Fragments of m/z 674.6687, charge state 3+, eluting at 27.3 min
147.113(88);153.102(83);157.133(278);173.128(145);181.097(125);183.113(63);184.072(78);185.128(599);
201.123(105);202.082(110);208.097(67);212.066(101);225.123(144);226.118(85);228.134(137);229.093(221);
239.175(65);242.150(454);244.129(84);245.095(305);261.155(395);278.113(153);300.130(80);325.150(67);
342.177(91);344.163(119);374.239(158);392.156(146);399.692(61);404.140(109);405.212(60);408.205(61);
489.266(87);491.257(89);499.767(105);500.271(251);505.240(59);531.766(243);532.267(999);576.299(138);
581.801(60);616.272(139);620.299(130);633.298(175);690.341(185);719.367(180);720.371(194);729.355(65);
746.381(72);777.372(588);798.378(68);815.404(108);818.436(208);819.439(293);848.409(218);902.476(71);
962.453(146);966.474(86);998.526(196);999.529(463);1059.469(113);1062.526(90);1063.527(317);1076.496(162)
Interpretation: LQYNNLSINNASNSDINK, probability 0.99
Elemental formula: C84H136N26O32
Theoretical neutral mass: 2020.9814 Da
From protein: Exported protein, putative phage protein (VSAL_I1922, B6EGM7)
Taxon: Aliivibrio salmonicida
Observed mass: 2020.984 Da
Order taken from the database: L1-Q2, S7-I8
Peak annotations:
147.113	y1
261.155	y2
374.239	y3
489.266	y4
576.299	y5
690.341	y6
777.372	y7
848.409	y8
962.453	y9
1076.496	y10
242.150	b2
405.212	b3
633.298	b5
746.381	b6
244.129	y2-NH3
1059.469	y10-NH3
225.123	b2-NH3
616.272	b5-NH3
729.355	b6-NH3
815.404	b7-H2O
300.130	NNA internal
342.177	NNL internal
392.156	YNN internal
404.140	SNSD internal
505.240	YNNL internal

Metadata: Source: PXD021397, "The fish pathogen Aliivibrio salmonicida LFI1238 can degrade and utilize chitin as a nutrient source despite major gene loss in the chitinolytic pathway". Taxonomy: Aliivibrio salmonicida LFI1238. Conditions of this sample: strain: LFI1238; medium: minimal medium with 1% beta-chitin as sole carbon source; time: mid-exponential phase. Digestion of the proteins employed trypsin. How were the spectra acquired? On Q Exactive, using HCD.